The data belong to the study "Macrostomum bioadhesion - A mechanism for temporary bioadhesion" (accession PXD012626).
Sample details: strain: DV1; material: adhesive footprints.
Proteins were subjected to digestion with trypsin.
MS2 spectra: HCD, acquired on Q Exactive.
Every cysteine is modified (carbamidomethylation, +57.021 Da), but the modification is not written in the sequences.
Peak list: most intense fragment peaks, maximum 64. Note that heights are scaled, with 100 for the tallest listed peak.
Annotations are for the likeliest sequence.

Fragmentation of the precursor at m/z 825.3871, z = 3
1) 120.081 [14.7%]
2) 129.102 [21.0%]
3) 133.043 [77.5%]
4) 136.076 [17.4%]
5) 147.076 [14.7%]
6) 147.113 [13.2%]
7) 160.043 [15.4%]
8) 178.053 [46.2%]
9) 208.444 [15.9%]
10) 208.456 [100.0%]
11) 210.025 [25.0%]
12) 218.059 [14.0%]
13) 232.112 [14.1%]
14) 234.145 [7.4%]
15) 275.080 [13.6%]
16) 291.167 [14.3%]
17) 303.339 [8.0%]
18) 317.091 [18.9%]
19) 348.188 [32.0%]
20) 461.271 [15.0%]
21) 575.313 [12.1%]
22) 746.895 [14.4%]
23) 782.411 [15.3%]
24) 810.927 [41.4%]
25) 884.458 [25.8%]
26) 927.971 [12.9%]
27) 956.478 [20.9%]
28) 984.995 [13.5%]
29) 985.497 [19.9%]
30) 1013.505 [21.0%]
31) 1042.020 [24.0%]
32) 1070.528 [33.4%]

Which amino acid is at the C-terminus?
Lysine, i.e. K.

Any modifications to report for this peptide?
No, none.

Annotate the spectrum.
120.081  immonium F
129.102  y1-H2O
133.043  immonium C(cam)
147.076  a2
147.113  y1
218.059  CG internal
234.145  y2
275.080  CGG internal
291.167  y3
317.091  b3-H2O
348.188  y4
461.271  y5
575.313  y6
746.895  y16 2+
782.411  y17 2+
810.927  y18 2+
884.458  y19 2+
927.971  y20 2+
956.478  y21 2+
984.995  y22 2+
985.497  y22 2+ isotope
1013.505  y23 2+
1042.020  y24 2+
1070.528  y25 2+

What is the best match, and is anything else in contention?
SSCGGGGGSFGAGGGFGSRSLVNLGGSK
Posterior probability: 0.99

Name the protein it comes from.
Keratin, type II cytoskeletal 1 (KRT1, P04264, Homo sapiens), residues 47 to 74.

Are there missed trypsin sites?
The chain stayed uncut after R19, which makes 1.

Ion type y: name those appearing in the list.
y1, y2, y3, y4, y5, y6, y16, y17, y18, y19, y20, y21, y22, y23, y24 and y25.

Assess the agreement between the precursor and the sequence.
A theoretical m/z of 825.3874 puts the error at -0.4 ppm.